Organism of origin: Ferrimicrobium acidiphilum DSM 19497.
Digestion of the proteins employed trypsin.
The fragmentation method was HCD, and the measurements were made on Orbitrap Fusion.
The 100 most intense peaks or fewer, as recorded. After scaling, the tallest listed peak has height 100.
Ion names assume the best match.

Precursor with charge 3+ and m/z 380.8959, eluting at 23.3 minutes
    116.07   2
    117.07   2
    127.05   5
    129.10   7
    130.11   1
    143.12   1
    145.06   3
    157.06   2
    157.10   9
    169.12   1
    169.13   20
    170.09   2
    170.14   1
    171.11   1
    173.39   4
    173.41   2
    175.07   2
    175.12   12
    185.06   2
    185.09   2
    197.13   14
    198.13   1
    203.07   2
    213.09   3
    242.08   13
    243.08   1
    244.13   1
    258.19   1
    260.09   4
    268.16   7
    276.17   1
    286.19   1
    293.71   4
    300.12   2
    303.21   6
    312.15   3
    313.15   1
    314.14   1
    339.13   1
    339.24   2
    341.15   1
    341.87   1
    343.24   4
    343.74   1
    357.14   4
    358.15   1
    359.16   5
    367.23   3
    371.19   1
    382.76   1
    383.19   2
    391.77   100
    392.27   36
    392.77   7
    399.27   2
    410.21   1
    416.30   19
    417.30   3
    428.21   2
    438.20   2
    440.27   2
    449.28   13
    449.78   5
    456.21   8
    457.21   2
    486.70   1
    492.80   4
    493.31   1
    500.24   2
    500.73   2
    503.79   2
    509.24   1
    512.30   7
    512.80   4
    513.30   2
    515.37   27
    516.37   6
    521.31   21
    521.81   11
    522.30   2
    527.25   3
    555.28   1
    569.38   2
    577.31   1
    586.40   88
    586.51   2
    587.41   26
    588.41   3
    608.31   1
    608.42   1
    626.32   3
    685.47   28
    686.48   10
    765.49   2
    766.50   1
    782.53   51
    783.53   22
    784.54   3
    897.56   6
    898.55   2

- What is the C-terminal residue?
  R = arginine.

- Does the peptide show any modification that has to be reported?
  None.

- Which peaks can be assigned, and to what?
  175.12 [y1], 303.21 [y2], 416.30 [y3], 515.37 [y4], 258.19 [y4(2+)], 586.40 [y5], 293.71 [y5(2+)], 685.47 [y6], 343.24 [y6(2+)], 782.53 [y7], 391.77 [y7(2+)], 897.56 [y8], 449.28 [y8(2+)], 492.80 [y9(2+)], 521.31 [y10(2+)], 157.10 [b2], 244.13 [b3], 359.16 [b4], 456.21 [b5], 555.28 [b6], 626.32 [b7], 286.19 [y2-17], 399.27 [y3-17], 569.38 [y5-17], 765.49 [y7-17], 440.27 [y8-18(2+)], 512.30 [y10-18(2+)], 341.15 [b4-18], 438.20 [b5-18], 608.31 [b7-18], 129.10 [a2], 428.21 [a5], 117.07 [int GS-28], 127.05 [int GS-18], 143.12 [int VA-28], 145.06 [int GS], 169.13 [int PV-28], 171.11 [int VA], 175.07 [int SD-28], 185.06 [int SD-18], 185.09 [int DP-28], 197.13 [int PV], 203.07 [int SD], 213.09 [int DP], 242.08 [int GSD-18], 260.09 [int GSD], 268.16 [int PVA], 300.12 [int SDP], 312.15 [int DPV], 357.14 [int GSDP], 367.23 [int PVAV], 383.19 [int DPVA], 608.42 [int PVAVLK], 130.11 [a2+i], 170.14 [int PV-28+i], 198.13 [int PV+i], 243.08 [int GSD-18+i], 343.74 [y6(2+)+i], 358.15 [int GSDP+i], 392.27 [y7(2+)+i], 392.77 [y7(2+)+2i], 417.30 [y3+i], 449.78 [y8(2+)+i], 457.21 [b5+i], 512.80 [y10-18(2+)+i], 513.30 [y10-18(2+)+2i], 516.37 [y4+i], 521.81 [y10(2+)+i], 587.41 [y5+i], 588.41 [y5+2i], 686.48 [y6+i], 766.50 [y7-17+i], 783.53 [y7+i], 784.54 [y7+2i], 898.55 [y8+i]

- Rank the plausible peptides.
  VGSDPVAVLKR
Est. probability: 99%